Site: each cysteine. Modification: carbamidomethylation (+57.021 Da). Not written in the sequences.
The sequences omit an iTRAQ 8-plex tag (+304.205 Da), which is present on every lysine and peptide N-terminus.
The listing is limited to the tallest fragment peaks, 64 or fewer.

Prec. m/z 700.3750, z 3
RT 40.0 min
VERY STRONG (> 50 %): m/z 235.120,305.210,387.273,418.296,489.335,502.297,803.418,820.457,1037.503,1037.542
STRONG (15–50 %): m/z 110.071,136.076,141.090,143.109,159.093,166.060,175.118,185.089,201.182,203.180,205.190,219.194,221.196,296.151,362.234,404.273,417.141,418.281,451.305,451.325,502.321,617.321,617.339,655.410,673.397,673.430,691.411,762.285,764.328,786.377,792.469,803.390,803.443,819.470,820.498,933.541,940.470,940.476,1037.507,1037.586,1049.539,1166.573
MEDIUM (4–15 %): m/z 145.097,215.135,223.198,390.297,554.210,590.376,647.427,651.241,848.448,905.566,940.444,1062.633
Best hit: IATTEIEPHWDDLVR, probability 0.99
Modifications: only the fixed ones
Precursor error: +1.4 ppm
Share of listed intensity explained: 43%
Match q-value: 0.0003
Protein: SPIN-DOC-like zinc-finger domain-containing protein (EPM2AIP1, A0ABI7WSV3)
Residues: 587-601
Precursor neutral mass: 2098.103 Da
Residues whose order the peaks leave open: T4-E5, L13-V14
Peaks accounted for:
110.071,immonium H
159.093,immonium W
175.118,y1
305.210,tag ion
387.273,y3
390.297,a1
417.141,WDD internal
418.296,b1
489.335,b2
502.297,y4
590.376,b3
617.321,y5
673.430,b4-H2O
786.377,y6-NH3
792.469,a5
803.418,y6
820.457,b5
933.541,b6
940.470,y7
1037.507,y8
1166.573,y9

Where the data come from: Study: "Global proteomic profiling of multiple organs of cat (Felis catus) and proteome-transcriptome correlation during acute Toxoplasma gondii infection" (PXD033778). Organism: Felis catus. Experimental condition: time: 7 days post-infection. The proteins had been digested by trypsin. Mass spectrometer used: TripleTOF 5600.